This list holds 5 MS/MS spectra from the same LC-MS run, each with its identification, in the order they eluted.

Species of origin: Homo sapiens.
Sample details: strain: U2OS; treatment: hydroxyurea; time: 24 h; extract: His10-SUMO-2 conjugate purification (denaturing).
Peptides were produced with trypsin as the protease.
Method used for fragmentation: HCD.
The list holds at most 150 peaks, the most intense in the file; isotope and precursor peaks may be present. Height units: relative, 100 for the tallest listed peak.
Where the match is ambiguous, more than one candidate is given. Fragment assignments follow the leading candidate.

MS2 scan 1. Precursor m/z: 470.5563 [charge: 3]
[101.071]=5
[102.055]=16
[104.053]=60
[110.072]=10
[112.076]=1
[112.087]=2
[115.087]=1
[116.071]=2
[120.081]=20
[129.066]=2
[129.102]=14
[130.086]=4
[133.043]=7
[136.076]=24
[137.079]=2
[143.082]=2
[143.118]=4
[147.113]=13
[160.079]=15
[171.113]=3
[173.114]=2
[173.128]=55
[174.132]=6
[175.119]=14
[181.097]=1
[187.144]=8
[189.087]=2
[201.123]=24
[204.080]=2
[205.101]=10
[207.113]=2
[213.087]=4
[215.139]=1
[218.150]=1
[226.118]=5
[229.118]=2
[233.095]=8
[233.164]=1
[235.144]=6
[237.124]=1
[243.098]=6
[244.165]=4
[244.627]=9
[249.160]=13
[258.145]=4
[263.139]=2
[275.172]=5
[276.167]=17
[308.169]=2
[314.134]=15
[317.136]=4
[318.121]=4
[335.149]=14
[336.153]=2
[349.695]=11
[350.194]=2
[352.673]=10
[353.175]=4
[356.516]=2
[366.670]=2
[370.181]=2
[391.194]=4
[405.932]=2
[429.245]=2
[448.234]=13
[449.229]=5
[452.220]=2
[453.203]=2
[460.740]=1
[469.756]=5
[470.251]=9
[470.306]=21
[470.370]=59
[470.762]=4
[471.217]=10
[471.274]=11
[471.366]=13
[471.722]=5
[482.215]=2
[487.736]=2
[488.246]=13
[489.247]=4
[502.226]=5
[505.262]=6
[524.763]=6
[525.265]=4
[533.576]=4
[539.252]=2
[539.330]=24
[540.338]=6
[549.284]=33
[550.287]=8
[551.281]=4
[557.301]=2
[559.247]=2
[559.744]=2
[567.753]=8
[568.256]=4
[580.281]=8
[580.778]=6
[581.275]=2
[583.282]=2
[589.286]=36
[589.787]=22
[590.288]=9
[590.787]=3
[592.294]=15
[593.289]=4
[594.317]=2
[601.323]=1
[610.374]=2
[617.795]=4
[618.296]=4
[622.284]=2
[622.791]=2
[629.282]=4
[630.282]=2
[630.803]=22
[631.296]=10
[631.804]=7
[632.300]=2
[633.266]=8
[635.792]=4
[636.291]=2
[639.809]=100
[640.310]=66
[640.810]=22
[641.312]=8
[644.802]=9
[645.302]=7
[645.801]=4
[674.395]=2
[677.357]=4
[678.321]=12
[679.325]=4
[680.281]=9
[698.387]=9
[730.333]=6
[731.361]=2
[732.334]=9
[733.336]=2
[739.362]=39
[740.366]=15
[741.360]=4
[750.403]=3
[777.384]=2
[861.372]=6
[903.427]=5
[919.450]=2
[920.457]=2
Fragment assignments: E immonium 102.055, M immonium 104.053, R-NH3 immonium 112.087, C(cam) immonium 133.043, y1 175.119, a2 205.101, b2 233.095, b5^2+ 317.136, y2-NH3 318.121, y2 335.149, y2 iso1 336.153, b6^2+ 366.670, y3 448.234, internal-TERD 502.226, y8^2+ 524.763, y8^2+ iso1 525.265, y4 549.284, y4 iso1 550.287, y9-H2O^2+ 580.281, y9-H2O^2+ iso1 580.778, y9-H2O^2+ iso2 581.275, y9^2+ 589.286, y9^2+ iso1 589.787, y9^2+ iso2 590.288, y9^2+ iso3 590.787, y10-H2O^2+ 630.803, y10-NH3^2+ 631.296, b5 633.266, y10^2+ 639.809, y10^2+ iso1 640.310, y10^2+ iso2 640.810, y10^2+ iso3 641.312, y5 678.321, y5 iso1 679.325, b6 732.334, b6 iso1 733.336, y6 777.384, b7 861.372
Call: MTERDVETIC(+57.02)R
Assignment confidence: 0.99
Modified residues: carbamidomethylation on C10

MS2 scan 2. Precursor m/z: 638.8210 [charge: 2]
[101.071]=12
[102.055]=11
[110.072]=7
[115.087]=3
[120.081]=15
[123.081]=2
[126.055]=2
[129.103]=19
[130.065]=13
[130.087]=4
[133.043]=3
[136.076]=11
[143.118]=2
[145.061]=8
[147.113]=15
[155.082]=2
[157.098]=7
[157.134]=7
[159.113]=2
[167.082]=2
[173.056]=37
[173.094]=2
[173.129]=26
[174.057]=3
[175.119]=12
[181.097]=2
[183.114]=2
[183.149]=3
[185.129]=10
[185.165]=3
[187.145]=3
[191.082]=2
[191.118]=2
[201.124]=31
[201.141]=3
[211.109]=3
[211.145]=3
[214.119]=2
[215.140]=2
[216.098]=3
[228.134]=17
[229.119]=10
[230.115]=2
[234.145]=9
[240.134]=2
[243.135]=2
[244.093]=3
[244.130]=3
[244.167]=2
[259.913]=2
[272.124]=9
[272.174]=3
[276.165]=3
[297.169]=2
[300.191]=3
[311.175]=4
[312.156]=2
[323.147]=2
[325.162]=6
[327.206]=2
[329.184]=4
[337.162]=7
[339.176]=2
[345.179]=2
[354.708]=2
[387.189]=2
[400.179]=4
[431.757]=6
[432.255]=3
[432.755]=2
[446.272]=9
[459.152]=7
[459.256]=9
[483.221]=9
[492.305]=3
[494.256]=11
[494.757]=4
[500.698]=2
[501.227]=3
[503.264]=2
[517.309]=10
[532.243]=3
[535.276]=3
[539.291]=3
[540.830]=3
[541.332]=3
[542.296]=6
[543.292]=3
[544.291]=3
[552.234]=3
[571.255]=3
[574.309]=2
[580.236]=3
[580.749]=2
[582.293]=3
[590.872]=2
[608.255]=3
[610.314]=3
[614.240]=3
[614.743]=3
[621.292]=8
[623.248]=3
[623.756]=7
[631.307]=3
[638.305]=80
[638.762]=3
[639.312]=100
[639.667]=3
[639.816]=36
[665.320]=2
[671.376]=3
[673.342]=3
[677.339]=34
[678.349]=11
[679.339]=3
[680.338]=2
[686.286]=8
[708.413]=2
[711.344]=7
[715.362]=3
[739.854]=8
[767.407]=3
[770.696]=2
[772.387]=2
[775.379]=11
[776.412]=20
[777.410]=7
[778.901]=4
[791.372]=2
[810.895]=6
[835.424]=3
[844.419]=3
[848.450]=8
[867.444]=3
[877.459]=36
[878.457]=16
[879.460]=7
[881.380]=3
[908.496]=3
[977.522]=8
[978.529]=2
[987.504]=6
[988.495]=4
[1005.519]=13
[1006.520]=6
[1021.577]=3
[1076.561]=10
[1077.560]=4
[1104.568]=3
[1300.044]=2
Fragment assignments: Q immonium 101.071, E immonium 102.055, C(cam) immonium 133.043, a1 145.061, b1 173.056, b1 iso1 174.057, y1 175.119, a2 244.130, b2 272.124, y2 276.165, internal-VQT 329.184, y6^2+ 339.176, b3 400.179, y4 446.272, b4-H2O 483.221, y9-H2O^2+ 494.256, y9-H2O^2+ iso1 494.757, b4 501.227, y9^2+ 503.264, y5 517.309, y10-NH3^2+ 544.291, b5-H2O 582.293, y6 677.339, y6 iso1 678.349, y7 776.412, y7 iso1 777.410, y8 877.459, y8 iso1 878.457, y8 iso2 879.460, y9-H2O 987.504, y9-NH3 988.495, y9 1005.519, y9 iso1 1006.520, y10 1104.568
Call: (+43.01)-EVQTVC(+57.02)AGLTR
Assignment confidence: 0.99
Modified residues: carbamylation on the N-terminus and carbamidomethylation on C6

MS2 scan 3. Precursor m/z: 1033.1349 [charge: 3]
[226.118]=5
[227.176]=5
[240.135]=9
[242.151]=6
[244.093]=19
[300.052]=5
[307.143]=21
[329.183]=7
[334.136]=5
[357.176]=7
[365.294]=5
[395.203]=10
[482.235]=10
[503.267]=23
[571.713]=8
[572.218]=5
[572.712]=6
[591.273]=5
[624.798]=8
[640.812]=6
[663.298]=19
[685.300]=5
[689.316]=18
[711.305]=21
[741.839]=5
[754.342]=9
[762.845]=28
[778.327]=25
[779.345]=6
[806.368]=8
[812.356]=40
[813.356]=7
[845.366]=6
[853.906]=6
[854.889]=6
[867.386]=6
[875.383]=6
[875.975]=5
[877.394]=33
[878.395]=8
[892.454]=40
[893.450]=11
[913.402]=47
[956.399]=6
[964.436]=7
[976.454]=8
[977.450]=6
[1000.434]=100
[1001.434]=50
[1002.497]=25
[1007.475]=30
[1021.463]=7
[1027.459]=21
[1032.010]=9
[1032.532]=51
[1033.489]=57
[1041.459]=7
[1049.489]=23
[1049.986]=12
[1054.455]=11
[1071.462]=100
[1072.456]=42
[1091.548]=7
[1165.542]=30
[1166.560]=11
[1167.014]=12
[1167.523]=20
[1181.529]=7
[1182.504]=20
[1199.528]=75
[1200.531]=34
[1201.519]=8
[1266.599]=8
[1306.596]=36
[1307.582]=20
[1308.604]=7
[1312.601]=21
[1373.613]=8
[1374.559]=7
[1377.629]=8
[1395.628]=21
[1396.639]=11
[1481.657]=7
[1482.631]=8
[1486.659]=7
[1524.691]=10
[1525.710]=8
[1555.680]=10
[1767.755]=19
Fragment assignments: internal-LQ 242.151, b2 244.093, a3 329.183, b3 357.176, y3 395.203, y4 482.235, y11-H2O^2+ 591.273, b12-H2O^2+ 624.798, b13-H2O^2+ 689.316, y6 711.305, b14^2+ 762.845, b15^2+ 806.368, y7 812.356, y7 iso1 813.356, b8 892.454, b8 iso1 893.450, y8 913.402, y9 1000.434, y9 iso1 1001.434, b9 1007.475, prec-NH3^3+ 1027.459, b20^2+ 1049.489, b20^2+ iso1 1049.986, y10-NH3 1054.455, y10 1071.462, y10 iso1 1072.456, b11 1165.542, y11-H2O 1181.529, y11-NH3 1182.504, y11 1199.528, y11 iso1 1200.531, b12 1266.599, y12 1312.601, b13-H2O 1377.629, b13 1395.628, b13 iso1 1396.639, y14 1486.659, b14 1524.691, y15-H2O 1555.680, b17-H2O 1767.755
Call: (+43.01)-EALDIHAVDGTTEESSSLQASTTNDSGYR
Assignment confidence: 0.99
Modified residues: carbamylation on the N-terminus

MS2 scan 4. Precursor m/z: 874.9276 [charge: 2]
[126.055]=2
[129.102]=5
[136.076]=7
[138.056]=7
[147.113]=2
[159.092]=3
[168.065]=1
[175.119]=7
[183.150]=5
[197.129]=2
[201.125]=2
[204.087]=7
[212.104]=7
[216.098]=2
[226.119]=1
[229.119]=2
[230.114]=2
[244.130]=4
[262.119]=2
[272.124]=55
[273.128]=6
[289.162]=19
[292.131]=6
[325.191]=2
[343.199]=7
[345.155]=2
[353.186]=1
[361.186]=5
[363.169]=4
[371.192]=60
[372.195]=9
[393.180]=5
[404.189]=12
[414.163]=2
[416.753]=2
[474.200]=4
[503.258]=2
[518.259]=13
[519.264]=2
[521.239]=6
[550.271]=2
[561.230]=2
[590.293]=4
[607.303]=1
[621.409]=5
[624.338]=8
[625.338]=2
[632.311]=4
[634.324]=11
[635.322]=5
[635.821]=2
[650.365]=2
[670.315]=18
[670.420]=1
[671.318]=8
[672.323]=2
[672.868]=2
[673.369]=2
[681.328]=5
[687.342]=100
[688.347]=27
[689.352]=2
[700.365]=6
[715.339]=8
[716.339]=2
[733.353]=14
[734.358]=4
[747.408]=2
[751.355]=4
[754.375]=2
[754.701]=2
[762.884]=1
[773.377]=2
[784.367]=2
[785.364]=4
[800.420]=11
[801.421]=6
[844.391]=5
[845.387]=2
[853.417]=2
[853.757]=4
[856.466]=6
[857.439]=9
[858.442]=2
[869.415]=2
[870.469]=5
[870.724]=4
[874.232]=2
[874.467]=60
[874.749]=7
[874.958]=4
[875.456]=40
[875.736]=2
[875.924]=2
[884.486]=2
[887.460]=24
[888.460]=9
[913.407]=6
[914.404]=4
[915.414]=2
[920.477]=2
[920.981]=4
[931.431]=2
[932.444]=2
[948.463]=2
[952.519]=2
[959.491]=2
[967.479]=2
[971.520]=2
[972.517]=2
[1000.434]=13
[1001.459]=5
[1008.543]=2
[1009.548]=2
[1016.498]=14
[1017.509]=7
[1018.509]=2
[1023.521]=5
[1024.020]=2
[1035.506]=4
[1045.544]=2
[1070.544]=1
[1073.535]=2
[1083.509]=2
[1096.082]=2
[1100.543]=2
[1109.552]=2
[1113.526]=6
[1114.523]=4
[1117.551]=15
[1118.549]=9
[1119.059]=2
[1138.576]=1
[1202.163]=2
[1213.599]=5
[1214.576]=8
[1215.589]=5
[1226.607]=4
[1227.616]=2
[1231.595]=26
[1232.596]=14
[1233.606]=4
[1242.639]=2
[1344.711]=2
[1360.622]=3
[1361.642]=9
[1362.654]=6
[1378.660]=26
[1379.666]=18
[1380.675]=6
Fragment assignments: y1 175.119, internal-SL 201.125, internal-NT 216.098, a2 244.130, internal-FN 262.119, b2 272.124, b2 iso1 273.128, y2 289.162, a3 343.199, internal-FNT-H2O 345.155, b3-H2O 353.186, internal-VFN 361.186, internal-FNT 363.169, b3 371.192, b3 iso1 372.195, y3 404.189, y4 503.258, b4 518.259, b4 iso1 519.264, y10-H2O^2+ 550.271, y5 590.293, b5 632.311, y6-NH3 670.315, y6-NH3 iso1 671.318, y6-NH3 iso2 672.323, y12-NH3^2+ 681.328, y6 687.342, y6 iso1 688.347, y6 iso2 689.352, b6-H2O 715.339, b6-H2O iso1 716.339, b6 733.353, b6 iso1 734.358, y7 800.420, y7 iso1 801.421, b7-H2O 844.391, b7-H2O iso1 845.387, y8 887.460, y8 iso1 888.460, y9 1016.498, y9 iso1 1017.509, y9 iso2 1018.509, y10 1117.551, y10 iso1 1118.549, y11-NH3 1214.576, y11-NH3 iso1 1215.589, y11 1231.595, y11 iso1 1232.596, y11 iso2 1233.606, y12-NH3 1361.642, y12-NH3 iso1 1362.654, y12 1378.660, y12 iso1 1379.666, y12 iso2 1380.675
Call: (+43.01)-DLVFNTESLPSVDNR
Assignment confidence: 0.99
Modified residues: carbamylation on the N-terminus

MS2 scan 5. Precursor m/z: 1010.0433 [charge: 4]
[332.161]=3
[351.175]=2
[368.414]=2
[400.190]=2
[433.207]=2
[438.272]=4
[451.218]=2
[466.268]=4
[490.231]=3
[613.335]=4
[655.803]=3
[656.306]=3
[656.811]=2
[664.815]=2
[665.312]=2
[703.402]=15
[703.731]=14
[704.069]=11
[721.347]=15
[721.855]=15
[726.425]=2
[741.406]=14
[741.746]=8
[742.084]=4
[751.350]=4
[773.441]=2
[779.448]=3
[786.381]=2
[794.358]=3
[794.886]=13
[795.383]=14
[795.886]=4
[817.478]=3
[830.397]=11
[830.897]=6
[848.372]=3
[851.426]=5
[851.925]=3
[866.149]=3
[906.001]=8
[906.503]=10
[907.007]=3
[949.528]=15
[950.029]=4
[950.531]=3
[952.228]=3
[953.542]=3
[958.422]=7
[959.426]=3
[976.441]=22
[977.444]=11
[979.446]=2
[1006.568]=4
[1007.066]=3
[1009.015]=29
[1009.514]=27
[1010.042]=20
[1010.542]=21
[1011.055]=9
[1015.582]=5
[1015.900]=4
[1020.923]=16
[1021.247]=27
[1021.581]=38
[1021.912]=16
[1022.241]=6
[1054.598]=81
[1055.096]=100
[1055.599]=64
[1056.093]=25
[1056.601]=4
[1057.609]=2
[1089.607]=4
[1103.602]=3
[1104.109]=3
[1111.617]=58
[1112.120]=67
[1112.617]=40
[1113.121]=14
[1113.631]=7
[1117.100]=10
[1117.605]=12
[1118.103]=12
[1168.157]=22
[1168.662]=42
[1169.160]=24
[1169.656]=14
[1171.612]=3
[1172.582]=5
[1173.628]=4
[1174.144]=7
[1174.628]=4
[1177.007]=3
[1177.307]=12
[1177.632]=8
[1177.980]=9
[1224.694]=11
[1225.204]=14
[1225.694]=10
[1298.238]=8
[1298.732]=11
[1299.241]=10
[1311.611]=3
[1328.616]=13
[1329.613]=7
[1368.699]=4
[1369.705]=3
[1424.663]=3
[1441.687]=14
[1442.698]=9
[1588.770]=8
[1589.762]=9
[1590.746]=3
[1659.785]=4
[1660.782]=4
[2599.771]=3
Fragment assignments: b3-H2O 332.161, b4-H2O 433.207, internal-IINP 438.272, b4 451.218, internal-PPTGI 466.268, b5-H2O 490.231, internal-PPTGIF 613.335, y19^3+ 703.402, y19^3+ iso1 703.731, y19^3+ iso2 704.069, y20^3+ 741.406, y20^3+ iso1 741.746, y20^3+ iso2 742.084, b9 848.372, y16^2+ 906.001, y16^2+ iso1 906.503, y16^2+ iso2 907.007, y17^2+ 949.528, y17^2+ iso1 950.029, y17^2+ iso2 950.531, b10-H2O 958.422, b10-H2O iso1 959.426, b10 976.441, b10 iso1 977.444, y28^3+ 1020.923, y19^2+ 1054.598, y19^2+ iso1 1055.096, y19^2+ iso2 1055.599, y19^2+ iso3 1056.093, y20^2+ 1111.617, y20^2+ iso1 1112.120, y20^2+ iso2 1112.617, y20^2+ iso3 1113.121, y21^2+ 1168.157, y21^2+ iso1 1168.662, y21^2+ iso2 1169.160, y21^2+ iso3 1169.656, y22^2+ 1224.694, y22^2+ iso1 1225.204, y23^2+ 1298.238, y23^2+ iso1 1298.732, y23^2+ iso2 1299.241, b14 1328.616, b14 iso1 1329.613, b15-NH3 1424.663, b15 1441.687, b15 iso1 1442.698, b16 1588.770, b16 iso1 1589.762
Call: YSVTGPGADQPPTGIFIINPISGQLSVTKPLDREQIAR as its M+1 isotope
Assignment confidence: 0.90
Modified residues: none